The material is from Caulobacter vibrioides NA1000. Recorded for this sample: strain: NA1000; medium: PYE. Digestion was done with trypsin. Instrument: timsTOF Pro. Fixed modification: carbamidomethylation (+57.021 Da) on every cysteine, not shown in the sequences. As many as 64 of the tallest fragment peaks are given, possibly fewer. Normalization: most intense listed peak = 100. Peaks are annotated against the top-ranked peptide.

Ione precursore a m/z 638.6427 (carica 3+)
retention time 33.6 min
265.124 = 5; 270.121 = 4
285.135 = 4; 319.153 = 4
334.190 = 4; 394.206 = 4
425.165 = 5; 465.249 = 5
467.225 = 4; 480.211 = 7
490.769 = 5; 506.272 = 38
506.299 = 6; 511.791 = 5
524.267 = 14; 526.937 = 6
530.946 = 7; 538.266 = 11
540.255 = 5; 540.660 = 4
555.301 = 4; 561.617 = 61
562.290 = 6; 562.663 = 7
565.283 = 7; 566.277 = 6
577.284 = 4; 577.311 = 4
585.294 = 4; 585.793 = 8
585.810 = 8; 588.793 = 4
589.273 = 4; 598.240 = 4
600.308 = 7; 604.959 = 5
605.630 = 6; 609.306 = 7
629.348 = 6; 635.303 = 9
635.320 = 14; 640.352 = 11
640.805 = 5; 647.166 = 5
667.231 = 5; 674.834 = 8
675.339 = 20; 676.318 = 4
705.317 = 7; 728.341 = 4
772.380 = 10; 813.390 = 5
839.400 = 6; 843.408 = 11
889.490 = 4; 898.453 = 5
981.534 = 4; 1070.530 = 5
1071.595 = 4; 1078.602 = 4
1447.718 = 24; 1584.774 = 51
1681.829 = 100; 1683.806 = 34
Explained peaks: 506.272 (y4), 635.320 (y5 +E), 772.380 (y6 +H), 843.408 (y7 +A), 1070.530 (y10 +GGL), 609.306 (y11^2 +F), 674.834 (y12^2 +M), 1447.718 (y13 +V), 1584.774 (y14 +H), 1681.829 (y15 +P), 604.959 (y16^3 +M), 566.277 (b5), 600.308 (y11-H2O^2), 334.190 (internal PHV)
Sequences that fit:
1) TMPHVMFGGLAHEPAYR (99%)
Precursor error: -0.7 ppm; Backbone bonds with an ion: 11 of 16; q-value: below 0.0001; Protein match: Adenosylmethionine-8-amino-7-oxononanoate aminotransferase (bioA, A0A0H3C742); Position in protein: 75-91; Protein's organism: Caulobacter vibrioides; Residues whose order the peaks leave open: G8-L10, P14-R17